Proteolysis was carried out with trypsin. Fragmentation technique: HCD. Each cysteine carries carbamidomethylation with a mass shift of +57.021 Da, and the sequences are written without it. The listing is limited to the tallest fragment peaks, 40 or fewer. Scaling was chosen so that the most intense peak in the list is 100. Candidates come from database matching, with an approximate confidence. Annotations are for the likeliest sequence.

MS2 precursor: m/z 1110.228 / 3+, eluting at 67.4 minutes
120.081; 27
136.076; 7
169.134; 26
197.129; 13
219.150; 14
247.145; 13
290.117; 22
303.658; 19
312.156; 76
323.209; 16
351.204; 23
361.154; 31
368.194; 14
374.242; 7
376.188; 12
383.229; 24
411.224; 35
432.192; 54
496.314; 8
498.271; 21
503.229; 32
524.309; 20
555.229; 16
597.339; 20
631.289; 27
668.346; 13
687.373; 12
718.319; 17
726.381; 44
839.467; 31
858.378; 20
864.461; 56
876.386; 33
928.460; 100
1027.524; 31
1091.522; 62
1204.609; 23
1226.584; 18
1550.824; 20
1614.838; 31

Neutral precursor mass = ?
The expression (m/z − 1.00728) × 3 evaluates to 3327.662 Da.

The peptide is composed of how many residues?
31 residues.

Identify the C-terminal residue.
K = lysine.

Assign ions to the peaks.
ion	m/z
y3 +VQK	374.242
y5 +FM[+15.9949]	668.346
y7 +PY	928.460
y8 +Y	1091.522
y9 +L	1204.609
y13	1614.838
y14++ +L	864.461
b3 +AAM[+15.9949]	290.117
b4 +A	361.154
b5 +A	432.192
b6 +A	503.229
b7 +Q	631.289
b8 +S	718.319
b10 +GT	876.386
b14	1226.584
y8-CH4SO	1027.524
y13-CH4SO	1550.824
b5-CH4SO	368.194
b10-H2O	858.378
int(PV-CO)	169.134
int(PV)	197.129
int(VF-CO)	219.150
int(VF)	247.145
int(PVD)	312.156
int(PGPV)	351.204
int(FVE)	376.188
int(PVDV)	411.224
int(PGPVF)	498.271
int(PVDVL)	524.309
int(PYFM[+15.9949])	555.229
int(PGPVFV)	597.339
int(PVDVLY)	687.373
immonium F	120.081
immonium Y	136.076

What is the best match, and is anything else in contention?
AAM[+15.9949]AAAQSGTPGPVFVELPVDVLYPYFM[+15.9949]VQK - near certain

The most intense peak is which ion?
m/z 928.460 is identified as y7, representing the last 7 residues (PYFMVQK), charge 1+.